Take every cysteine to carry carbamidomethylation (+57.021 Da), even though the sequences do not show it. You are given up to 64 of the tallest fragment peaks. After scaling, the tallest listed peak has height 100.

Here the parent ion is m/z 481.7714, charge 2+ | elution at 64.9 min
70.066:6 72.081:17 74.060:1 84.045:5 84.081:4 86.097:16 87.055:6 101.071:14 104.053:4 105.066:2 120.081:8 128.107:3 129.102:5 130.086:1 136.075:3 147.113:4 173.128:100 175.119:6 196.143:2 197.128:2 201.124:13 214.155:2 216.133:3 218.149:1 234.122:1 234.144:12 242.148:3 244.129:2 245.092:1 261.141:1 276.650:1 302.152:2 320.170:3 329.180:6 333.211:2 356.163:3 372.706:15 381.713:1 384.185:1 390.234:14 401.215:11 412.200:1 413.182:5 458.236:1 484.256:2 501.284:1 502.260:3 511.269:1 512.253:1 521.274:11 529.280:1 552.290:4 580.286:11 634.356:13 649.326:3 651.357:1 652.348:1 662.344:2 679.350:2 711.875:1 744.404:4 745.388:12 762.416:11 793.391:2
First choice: SIQLMGVSK
Confidence: 99%
Mods: none
Error: +1.7 ppm
Bonds covered: 7 of 8
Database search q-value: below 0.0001
Protein match: GlcU (BATR1942_20670, A0ABM5M4G6)
Location: 78-86
Residues whose order the peaks leave open: S1-I2
Peak assignments:
70.066 6 ?
72.081 17 Imm-V
74.060 1 ?
84.045 5 Imm-Q-NH3
84.081 4 Imm-K-NH3
86.097 16 Imm-L/I
87.055 6 ?
101.071 14 Imm-Q
104.053 4 Imm-M
105.066 2 ?
120.081 8 ?
128.107 3 ?
129.102 5 y1-H2O
130.086 1 y1-NH3
136.075 3 ?
147.113 4 y1
173.128 100 a2
175.119 6 ?
196.143 2 ?
197.128 2 ?
201.124 13 b2
214.155 2 internal IQ-CO
216.133 3 y2-H2O
218.149 1 ?
234.122 1 ?
234.144 12 y2
242.148 3 internal IQ
244.129 2 internal GVS
245.092 1 ?
261.141 1 y5^2+
276.650 1 ?
302.152 2 internal LMG
320.170 3 ?
329.180 6 b3
333.211 2 y3
356.163 3 ?
372.706 15 y7-H2O^2+
381.713 1 y7^2+
384.185 1 ?
390.234 14 y4
401.215 11 ?
412.200 1 ?
413.182 5 ?
458.236 1 ?
484.256 2 ?
501.284 1 ?
502.260 3 ?
511.269 1 ?
512.253 1 ?
521.274 11 y5
529.280 1 ?
552.290 4 ?
580.286 11 ?
634.356 13 y6
649.326 3 ?
651.357 1 ?
652.348 1 ?
662.344 2 ?
679.350 2 ?
711.875 1 ?
744.404 4 y7-H2O
745.388 12 y7-NH3
762.416 11 y7
793.391 2 ?

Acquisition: The analysed material came from Bacillus atrophaeus ATCC 9372. Sample details: strain: ATCC 9372; material: spores; extract: SDS-PAGE single band, trypsin digest. Proteins were proteolysed with trypsin. Data were collected on Q Exactive HF.